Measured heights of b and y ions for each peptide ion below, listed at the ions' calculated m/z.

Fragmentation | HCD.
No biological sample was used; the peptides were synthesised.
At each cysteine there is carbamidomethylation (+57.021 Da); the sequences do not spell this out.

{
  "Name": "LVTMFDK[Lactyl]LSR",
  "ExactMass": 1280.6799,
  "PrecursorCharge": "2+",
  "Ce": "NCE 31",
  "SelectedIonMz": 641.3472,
  "mz_array": [1069.535, 837.446, 213.160, 690.378, 968.487, 314.207, 175.119, 575.351, 262.151, 375.235, 419.227, 1168.603, 707.343, 445.248, 484.747, 535.271, 907.459],
  "intensity_array": [1000, 696, 572, 312, 239, 228, 206, 205, 204, 149, 119, 52, 47, 30, 24, 9, 4],
  "assignment": ["y8", "y6", "b2", "y5", "y7", "b3", "y1", "y4", "y2", "y3", "y6++", "y9", "b6", "b4", "y7++", "y8++", "b7"]
}

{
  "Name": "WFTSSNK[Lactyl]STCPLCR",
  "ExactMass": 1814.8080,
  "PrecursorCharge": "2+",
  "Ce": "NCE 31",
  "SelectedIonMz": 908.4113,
  "mz_array": [175.119, 334.155, 435.203, 1207.556, 604.282, 684.798, 1111.505, 893.397, 1482.667, 636.272, 1093.513, 556.256, 723.310, 448.234, 806.365],
  "intensity_array": [1000, 866, 543, 341, 135, 102, 94, 74, 61, 60, 58, 57, 54, 28, 25],
  "assignment": ["y1", "b2", "b3", "y9", "y9++", "b11++", "b9", "y7", "y12", "b10++", "y8", "b9++", "b6", "y3", "y6"]
}

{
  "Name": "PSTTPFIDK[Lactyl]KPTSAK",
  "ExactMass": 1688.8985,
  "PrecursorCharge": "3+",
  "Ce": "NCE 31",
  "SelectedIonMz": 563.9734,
  "mz_array": [147.113, 652.366, 218.150, 503.282, 185.092, 416.250, 702.890, 946.520, 387.187, 831.493, 631.377, 796.930, 286.140, 305.182, 603.840, 1059.604, 753.414, 484.240, 1303.726, 631.309, 693.369, 473.764, 252.145, 530.306, 859.420, 1206.673, 406.230, 316.192, 744.393],
  "intensity_array": [1000, 729, 501, 373, 352, 270, 236, 216, 170, 154, 149, 144, 133, 104, 101, 85, 81, 77, 69, 65, 63, 56, 48, 47, 45, 34, 31, 23, 14],
  "assignment": ["y1", "y11++", "y2", "y5", "b2", "y7++", "y12++", "y8", "b4", "y7", "y6", "y14++", "b3", "y3", "y10++", "y9", "y13++", "b5", "y11", "b6", "b12++", "y8++", "y5++", "y9++", "b8", "y10", "y4", "y6++", "b7"]
}

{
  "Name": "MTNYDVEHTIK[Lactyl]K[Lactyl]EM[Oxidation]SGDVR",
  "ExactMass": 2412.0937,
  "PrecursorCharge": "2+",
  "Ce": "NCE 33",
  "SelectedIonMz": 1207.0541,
  "mz_array": [274.187, 1209.578, 1322.662, 1423.710, 175.119, 990.399, 1560.769, 780.888, 446.236],
  "intensity_array": [1000, 187, 173, 165, 147, 137, 129, 118, 107],
  "assignment": ["y2", "y9", "y10", "y11", "y1", "b8", "y12", "y12++", "y4"]
}

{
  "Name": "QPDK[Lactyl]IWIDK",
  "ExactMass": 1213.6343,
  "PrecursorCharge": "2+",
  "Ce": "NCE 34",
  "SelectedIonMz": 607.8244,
  "mz_array": [674.387, 874.503, 147.113, 341.146, 226.119, 541.262, 337.697, 437.755, 953.509],
  "intensity_array": [1000, 817, 395, 389, 336, 43, 42, 30, 18],
  "assignment": ["y5", "y6", "y1", "b3", "b2", "b4", "y5++", "y6++", "b7"]
}

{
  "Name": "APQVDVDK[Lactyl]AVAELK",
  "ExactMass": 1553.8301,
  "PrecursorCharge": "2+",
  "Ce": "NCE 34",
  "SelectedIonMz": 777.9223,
  "mz_array": [1159.620, 945.525, 1258.689, 460.277, 147.113, 297.156, 260.197, 169.097, 830.498, 630.382, 559.345, 1044.594, 742.404, 396.224, 1386.747, 511.251, 389.239, 925.463, 996.500, 463.235, 1095.568, 610.320, 548.288],
  "intensity_array": [1000, 799, 790, 776, 648, 450, 434, 427, 385, 368, 355, 338, 318, 301, 265, 229, 184, 131, 118, 85, 78, 47, 46],
  "assignment": ["y10", "y8", "y11", "y4", "y1", "b3", "y2", "b2", "y7", "y6", "y5", "y9", "y13++", "b4", "y12", "b5", "y3", "b8", "b9", "b8++", "b10", "b6", "b10++"]
}

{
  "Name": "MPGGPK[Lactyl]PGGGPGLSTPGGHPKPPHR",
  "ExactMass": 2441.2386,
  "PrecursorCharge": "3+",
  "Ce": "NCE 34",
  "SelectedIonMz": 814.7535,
  "mz_array": [731.431, 506.283, 901.974, 1079.586, 175.119, 540.297, 640.312, 1267.665, 868.490, 908.429, 1062.504, 1107.580, 409.231, 982.533, 1180.633, 343.143, 824.937, 853.448, 767.916, 796.426, 634.378, 590.820, 286.122, 1175.588, 1002.032, 434.749, 1050.558, 1079.069, 503.245, 1262.620, 229.101, 1534.824, 851.408, 1802.941, 794.387, 454.718, 1363.667, 440.196, 925.511, 366.219, 312.178],
  "intensity_array": [1000, 846, 843, 816, 364, 351, 330, 224, 164, 135, 124, 123, 115, 115, 90, 86, 81, 78, 75, 75, 50, 49, 46, 45, 45, 43, 42, 35, 35, 35, 34, 34, 33, 32, 29, 27, 25, 25, 23, 21, 18],
  "assignment": ["y6", "y4", "y19++", "y10", "y1", "y10++", "b6", "y12", "y7", "b10", "b12", "y23++", "y3", "y9", "y11", "b4", "y17++", "y18++", "y15++", "y16++", "y5", "y11++", "b3", "b13", "y20++", "y7++", "y21++", "y22++", "b11++", "b14", "b2", "y15", "b9", "y19", "b8", "b10++", "b15", "b5", "y8", "y6++", "y2"]
}

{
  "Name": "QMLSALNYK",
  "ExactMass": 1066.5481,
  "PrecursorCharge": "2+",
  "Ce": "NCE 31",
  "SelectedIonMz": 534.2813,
  "mz_array": [695.372, 808.456, 147.113, 537.303, 608.340, 424.219, 310.176, 260.106, 373.190, 939.497, 531.260, 758.387, 348.190],
  "intensity_array": [1000, 505, 487, 378, 349, 325, 288, 143, 119, 49, 28, 26, 14],
  "assignment": ["y6", "y7", "y1", "y4", "y5", "y3", "y2", "b2", "b3", "y8", "b5", "b7", "y6++"]
}

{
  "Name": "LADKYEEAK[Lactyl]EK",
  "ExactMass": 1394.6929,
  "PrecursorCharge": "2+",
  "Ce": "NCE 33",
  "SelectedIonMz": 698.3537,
  "mz_array": [968.457, 805.394, 641.812, 1211.579, 147.113, 606.293, 676.351, 548.780, 547.309, 476.271, 1096.552, 276.155, 591.314, 185.128, 300.155, 1282.616, 920.436, 625.301, 849.399, 428.250, 720.356, 1120.552, 1249.595],
  "intensity_array": [1000, 529, 319, 258, 255, 239, 203, 203, 199, 197, 164, 164, 148, 146, 133, 83, 81, 70, 68, 65, 57, 50, 31],
  "assignment": ["y7", "y6", "y10++", "y9", "y1", "y9++", "y5", "y8++", "y4", "y3", "y8", "y2", "b5", "b2", "b3", "y10", "b8", "b10++", "b7", "b4", "b6", "b9", "b10"]
}